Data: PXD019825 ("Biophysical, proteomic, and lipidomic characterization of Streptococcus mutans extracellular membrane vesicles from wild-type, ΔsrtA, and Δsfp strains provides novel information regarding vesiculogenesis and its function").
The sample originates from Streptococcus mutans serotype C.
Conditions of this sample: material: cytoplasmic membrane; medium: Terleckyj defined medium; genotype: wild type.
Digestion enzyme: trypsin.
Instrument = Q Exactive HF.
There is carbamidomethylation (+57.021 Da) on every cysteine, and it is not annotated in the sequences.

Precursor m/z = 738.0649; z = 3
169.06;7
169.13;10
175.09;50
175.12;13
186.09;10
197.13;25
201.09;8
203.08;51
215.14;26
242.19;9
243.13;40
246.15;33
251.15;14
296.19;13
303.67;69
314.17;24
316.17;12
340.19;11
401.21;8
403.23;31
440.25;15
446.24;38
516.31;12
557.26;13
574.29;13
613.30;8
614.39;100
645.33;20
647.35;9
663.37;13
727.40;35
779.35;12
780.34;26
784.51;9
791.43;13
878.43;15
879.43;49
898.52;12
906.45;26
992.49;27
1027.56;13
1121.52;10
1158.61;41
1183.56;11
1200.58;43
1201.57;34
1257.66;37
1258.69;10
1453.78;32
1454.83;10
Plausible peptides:
- AMLEAVGSPVVMENGIPELKK - fairly confident
Mods: none
Formula: C97H166N24O30S2
Calculated mass: 2211.1643 Da
Mass error: +3.9 ppm
Bonds covered: 9 of 20
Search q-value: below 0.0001
From protein: Sugar-phosphatase (yidA, A0AAX1K5X3)
Order taken from the database: A1-M2, E4-S8, P9-V10, G15-I16, P17-K21
Ion assignments:
169.06;7 <?>
169.13;10 <?>
175.09;50 <a2>
175.12;13 <?>
186.09;10 <?>
197.13;25 <?>
201.09;8 <?>
203.08;51 <b2>
215.14;26 <?>
242.19;9 <?>
243.13;40 <?>
246.15;33 <?>
251.15;14 <?>
296.19;13 <int(PVV)>
303.67;69 <?>
314.17;24 <?>
316.17;12 <b3>
340.19;11 <int(IPE)>
401.21;8 <?>
403.23;31 <?>
440.25;15 <?>
446.24;38 <?>
516.31;12 <?>
557.26;13 <?>
574.29;13 <?>
613.30;8 <?>
614.39;100 <y5>
645.33;20 <?>
647.35;9 <?>
663.37;13 <?>
727.40;35 <y13++>
779.35;12 <?>
780.34;26 <?>
784.51;9 <y7>
791.43;13 <?>
878.43;15 <?>
879.43;49 <?>
898.52;12 <y8>
906.45;26 <?>
992.49;27 <?>
1027.56;13 <y9>
1121.52;10 <?>
1158.61;41 <y10>
1183.56;11 <?>
1200.58;43 <?>
1201.57;34 <?>
1257.66;37 <y11>
1258.69;10 <?>
1453.78;32 <y13>
1454.83;10 <?>